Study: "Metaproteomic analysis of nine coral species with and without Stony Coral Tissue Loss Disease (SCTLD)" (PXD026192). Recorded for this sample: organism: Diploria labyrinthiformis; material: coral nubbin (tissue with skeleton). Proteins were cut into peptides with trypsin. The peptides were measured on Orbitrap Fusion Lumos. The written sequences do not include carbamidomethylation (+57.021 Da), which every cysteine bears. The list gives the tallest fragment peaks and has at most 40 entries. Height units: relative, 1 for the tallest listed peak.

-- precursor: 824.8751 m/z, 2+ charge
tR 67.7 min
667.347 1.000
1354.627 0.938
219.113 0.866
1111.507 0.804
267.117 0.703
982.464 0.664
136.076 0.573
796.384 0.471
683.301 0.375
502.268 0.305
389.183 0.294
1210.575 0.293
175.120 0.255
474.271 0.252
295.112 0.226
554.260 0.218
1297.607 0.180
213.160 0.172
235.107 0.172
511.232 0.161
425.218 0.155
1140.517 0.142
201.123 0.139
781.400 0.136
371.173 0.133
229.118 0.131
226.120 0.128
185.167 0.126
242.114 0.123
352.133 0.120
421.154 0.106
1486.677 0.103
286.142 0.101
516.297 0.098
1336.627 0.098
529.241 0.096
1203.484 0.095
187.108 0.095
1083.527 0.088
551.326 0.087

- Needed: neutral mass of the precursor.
  1647.736 Da, from (m/z − 1.00728) × 2.

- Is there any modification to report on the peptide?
  Nope.

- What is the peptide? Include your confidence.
  YMGSVEWIEEYSR (prob. 0.99)

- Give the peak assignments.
  1354.627 → y11
1111.507 → y8
267.117 → a2
982.464 → y7
136.076 → imm(Y)
796.384 → y6
683.301 → y5
1210.575 → y9
175.120 → y1
295.112 → b2
554.260 → y4
1297.607 → y10
425.218 → y3
201.123 → int VE-CO
229.118 → int VE
352.133 → b3
421.154 → b4-H2O
1336.627 → y11-H2O
187.108 → int SV

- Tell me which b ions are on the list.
  b2 and b3.

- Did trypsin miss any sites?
  None.